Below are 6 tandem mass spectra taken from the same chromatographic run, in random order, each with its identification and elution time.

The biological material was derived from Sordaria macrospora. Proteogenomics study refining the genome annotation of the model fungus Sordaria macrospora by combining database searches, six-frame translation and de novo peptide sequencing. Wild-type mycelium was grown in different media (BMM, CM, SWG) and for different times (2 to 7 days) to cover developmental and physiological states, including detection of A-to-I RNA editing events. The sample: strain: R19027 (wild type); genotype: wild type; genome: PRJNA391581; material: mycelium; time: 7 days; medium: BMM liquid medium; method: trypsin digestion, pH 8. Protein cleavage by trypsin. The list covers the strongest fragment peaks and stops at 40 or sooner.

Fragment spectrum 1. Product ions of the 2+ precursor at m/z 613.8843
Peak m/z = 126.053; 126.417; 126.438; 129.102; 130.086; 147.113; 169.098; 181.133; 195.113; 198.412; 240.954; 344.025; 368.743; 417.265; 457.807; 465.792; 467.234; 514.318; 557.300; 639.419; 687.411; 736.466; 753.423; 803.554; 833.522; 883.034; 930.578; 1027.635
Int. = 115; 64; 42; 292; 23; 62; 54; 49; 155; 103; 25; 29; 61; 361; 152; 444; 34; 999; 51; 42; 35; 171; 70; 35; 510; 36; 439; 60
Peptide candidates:
1. KAPPPPPAPVKK: 99%
Marked peaks: 514.318 is y10^2 | 833.522 is y8 | 465.792 is y9^2 | 930.578 is y9 | 417.265 is y8^2 | 129.102 is y1-H2O | 736.466 is y7 | 195.113 is internal PP | 147.113 is y1 | 368.743 is y7^2 | 1027.635 is y10 | 169.098 is internal AP | 639.419 is y6 | 130.086 is y1-NH3
Eluted at 5.0 min

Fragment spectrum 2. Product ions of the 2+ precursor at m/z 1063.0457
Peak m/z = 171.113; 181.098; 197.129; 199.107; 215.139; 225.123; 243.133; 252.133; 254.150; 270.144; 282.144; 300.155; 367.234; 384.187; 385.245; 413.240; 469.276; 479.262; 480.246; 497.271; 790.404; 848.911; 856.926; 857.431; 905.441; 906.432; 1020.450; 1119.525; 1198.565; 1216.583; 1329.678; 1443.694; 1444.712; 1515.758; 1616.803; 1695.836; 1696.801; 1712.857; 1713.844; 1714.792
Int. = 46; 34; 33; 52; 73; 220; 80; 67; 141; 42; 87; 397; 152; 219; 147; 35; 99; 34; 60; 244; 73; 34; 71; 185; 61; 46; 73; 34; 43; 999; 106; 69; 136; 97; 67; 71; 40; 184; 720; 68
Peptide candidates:
1. ELGIPTANLPVDDENTWIK: 99%
Marked peaks: 1216.583 is y10 | 300.155 is b3 | 497.271 is internal PTANL | 225.123 is b2-H2O | 384.187 is internal PTAN | 1712.857 is y15 | 385.245 is a4 | 1329.678 is y11 | 282.144 is b3-H2O | 243.133 is b2 | 215.139 is a2 | 1020.450 is y8 | 790.404 is y6 | 856.926 is y15^2 | 1695.836 is y15-NH3 | 1443.694 is y12 | 252.133 is internal PTA-H2O | 905.441 is y7 | 199.107 is internal PT | 171.113 is internal LG | 1198.565 is y10-H2O | 270.144 is internal PTA | 413.240 is b4 | 1119.525 is y9 | 181.098 is internal PT-H2O | 197.129 is internal PV
Eluted at 81.9 min

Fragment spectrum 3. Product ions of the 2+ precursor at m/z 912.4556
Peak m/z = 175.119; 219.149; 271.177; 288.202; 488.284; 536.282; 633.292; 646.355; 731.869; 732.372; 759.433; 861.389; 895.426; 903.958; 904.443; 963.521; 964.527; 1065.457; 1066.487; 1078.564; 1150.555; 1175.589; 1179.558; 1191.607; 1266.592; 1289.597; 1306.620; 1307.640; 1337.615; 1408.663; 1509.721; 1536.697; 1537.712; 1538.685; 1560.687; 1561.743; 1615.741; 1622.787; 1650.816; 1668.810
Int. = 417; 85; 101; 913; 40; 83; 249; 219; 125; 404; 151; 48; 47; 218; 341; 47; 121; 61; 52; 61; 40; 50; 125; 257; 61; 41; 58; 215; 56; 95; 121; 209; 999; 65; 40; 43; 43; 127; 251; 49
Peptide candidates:
1. VFDRDNNGFISAAELR: 99%
Marked peaks: 288.202 is y2 | 175.119 is y1 | 1191.607 is y11 | 633.292 is b5 | 646.355 is y6 | 903.958 is precursor-NH3^2 | 1536.697 is b14 | 759.433 is y7 | 731.869 is y13^2 | 271.177 is y2-NH3 | 219.149 is a2 | 1065.457 is b9 | 1306.620 is y12 | 861.389 is b7 | 963.521 is y9 | 1289.597 is y12-NH3 | 488.284 is y4
Eluted at 50.5 min

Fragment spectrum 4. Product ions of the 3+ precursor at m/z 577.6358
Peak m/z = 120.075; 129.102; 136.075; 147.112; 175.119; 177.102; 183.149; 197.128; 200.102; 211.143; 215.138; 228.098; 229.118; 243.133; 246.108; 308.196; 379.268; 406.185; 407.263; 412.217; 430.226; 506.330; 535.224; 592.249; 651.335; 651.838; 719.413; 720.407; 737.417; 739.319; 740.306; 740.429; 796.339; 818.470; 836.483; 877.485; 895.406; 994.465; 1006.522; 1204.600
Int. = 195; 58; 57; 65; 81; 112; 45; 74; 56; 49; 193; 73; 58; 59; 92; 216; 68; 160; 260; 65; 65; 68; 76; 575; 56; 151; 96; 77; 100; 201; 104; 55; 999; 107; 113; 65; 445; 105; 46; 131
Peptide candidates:
1. SGTLAPPLVVGFGEAC(+57.02)R: 99%
Marked peaks: 796.339 is y7 | 592.249 is y5 | 895.406 is y8 | 407.263 is internal PPLV | 308.196 is internal PPL | 739.319 is y6 | 215.138 is internal TL | 406.185 is y3 | 1204.600 is y11 | 836.483 is b9 | 818.470 is b9-H2O | 994.465 is y9 | 737.417 is b8 | 719.413 is b8-H2O | 246.108 is b3 | 175.119 is y1 | 535.224 is y4 | 197.128 is internal TL-H2O | 228.098 is b3-H2O | 506.330 is internal PPLVV | 430.226 is b5 | 412.217 is b5-H2O | 651.335 is y12^2 | 211.143 is internal PL | 183.149 is internal PL-CO
Eluted at 72.6 min

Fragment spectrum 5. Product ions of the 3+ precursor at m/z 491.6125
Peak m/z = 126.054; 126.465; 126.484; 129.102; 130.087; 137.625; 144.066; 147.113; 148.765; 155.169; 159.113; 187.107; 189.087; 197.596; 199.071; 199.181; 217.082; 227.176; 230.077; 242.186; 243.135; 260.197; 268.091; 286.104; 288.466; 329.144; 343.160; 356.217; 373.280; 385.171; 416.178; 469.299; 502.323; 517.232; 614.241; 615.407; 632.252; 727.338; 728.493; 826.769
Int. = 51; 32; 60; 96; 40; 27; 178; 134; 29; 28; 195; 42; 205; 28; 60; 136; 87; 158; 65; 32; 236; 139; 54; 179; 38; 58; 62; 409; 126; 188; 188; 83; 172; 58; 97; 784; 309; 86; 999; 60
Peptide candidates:
1. DTSVNDIILEILK: 99%
Marked peaks: 728.493 is y6 | 615.407 is y5 | 356.217 is internal ILE | 632.252 is b6 | 243.135 is internal LE | 189.087 is a2 | 159.113 is internal SV-CO | 416.178 is internal SVND | 385.171 is b4-H2O | 286.104 is b3-H2O | 502.323 is y4 | 227.176 is internal II | 260.197 is y2 | 199.181 is internal II-CO | 147.113 is y1 | 373.280 is y3 | 614.241 is b6-H2O | 129.102 is y1-H2O | 217.082 is b2 | 469.299 is internal IILE | 230.077 is internal ND | 343.160 is internal NDI | 199.071 is b2-H2O | 329.144 is internal VND | 517.232 is b5 | 187.107 is internal SV | 130.087 is y1-NH3 | 242.186 is y2-H2O
Eluted at 111.4 min

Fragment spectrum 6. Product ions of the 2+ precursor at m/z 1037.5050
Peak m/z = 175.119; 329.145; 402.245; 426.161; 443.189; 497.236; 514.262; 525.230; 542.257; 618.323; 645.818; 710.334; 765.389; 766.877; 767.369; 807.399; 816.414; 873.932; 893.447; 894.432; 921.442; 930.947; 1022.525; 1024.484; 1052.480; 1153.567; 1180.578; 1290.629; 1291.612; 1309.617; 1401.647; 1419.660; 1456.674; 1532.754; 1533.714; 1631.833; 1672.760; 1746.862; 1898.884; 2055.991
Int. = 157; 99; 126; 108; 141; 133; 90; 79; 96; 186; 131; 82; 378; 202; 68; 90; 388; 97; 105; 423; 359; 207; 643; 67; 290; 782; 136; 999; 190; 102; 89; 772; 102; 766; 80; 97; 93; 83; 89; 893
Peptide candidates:
1. GGVNDVLEHMKEFSEQVR: 99%
Marked peaks: 1290.629 is y10 | 1153.567 is y9 | 1419.660 is y11 | 1532.754 is y12 | 1022.525 is y8 | 894.432 is y7 | 816.414 is y13^2 | 765.389 is y6 | 921.442 is b9 | 1052.480 is b10 | 930.947 is y15^2 | 766.877 is y12^2 | 1291.612 is b12-H2O | 618.323 is y5 | 175.119 is y1 | 443.189 is b5 | 1180.578 is b11 | 645.818 is y10^2 | 402.245 is y3 | 426.161 is b5-NH3 | 893.447 is a9 | 1309.617 is b12 | 1456.674 is b13 | 329.145 is internal VND | 1631.833 is y13 | 873.932 is y14^2 | 542.257 is b6 | 1672.760 is b15 | 514.262 is y4-NH3 | 807.399 is y13-H2O^2 | 1401.647 is y11-H2O | 1746.862 is y14 | 710.334 is y11^2 | 525.230 is b6-NH3 | 767.369 is b8-NH3 | 1024.484 is a10
Eluted at 64.0 min